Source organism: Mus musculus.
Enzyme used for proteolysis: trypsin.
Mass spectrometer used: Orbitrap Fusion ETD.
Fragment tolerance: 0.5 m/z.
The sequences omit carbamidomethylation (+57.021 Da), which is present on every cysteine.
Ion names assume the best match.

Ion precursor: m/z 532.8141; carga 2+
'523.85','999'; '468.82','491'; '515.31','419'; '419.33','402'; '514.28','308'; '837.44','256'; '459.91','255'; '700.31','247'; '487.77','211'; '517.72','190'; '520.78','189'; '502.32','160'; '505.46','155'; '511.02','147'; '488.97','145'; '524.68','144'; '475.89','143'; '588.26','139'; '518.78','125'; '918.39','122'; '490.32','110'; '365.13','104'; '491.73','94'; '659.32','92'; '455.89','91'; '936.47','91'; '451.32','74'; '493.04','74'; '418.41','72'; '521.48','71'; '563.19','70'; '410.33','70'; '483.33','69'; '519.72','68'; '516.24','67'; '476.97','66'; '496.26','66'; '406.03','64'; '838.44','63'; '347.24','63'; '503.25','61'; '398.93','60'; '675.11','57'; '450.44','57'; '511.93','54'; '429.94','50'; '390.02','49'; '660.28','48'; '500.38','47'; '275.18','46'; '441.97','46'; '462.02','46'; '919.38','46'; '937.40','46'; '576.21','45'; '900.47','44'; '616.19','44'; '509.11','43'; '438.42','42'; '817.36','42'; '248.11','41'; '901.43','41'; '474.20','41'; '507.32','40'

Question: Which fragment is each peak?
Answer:
y2 +TK: 248.11
y5 +TTL: 563.19
y6 +H: 700.31
y7 +H: 837.44
y7++: 419.33
y8 +V: 936.47
y8++: 468.82
b3 +KVH: 365.13
b4 +H: 502.32
b7 +TTL: 817.36
b8 +T: 918.39
b3-H2O: 347.24
b8-H2O: 900.47
b8++ or y8-H2O++: 459.91
parent-H2O++: 523.85
b4 isotope: 503.25
y7 isotope: 838.44
y8 isotope: 937.40

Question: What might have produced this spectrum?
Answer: KVHHTTLTK
Confidence in the match: very high, 99%

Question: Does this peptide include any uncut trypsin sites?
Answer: Count: 1. Location: after K1.

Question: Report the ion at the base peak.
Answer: For m/z 523.85, the assignment is parent-H2O++: the whole peptide after loss of water.

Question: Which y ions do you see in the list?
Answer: y2, y5, y6, y7 and y8.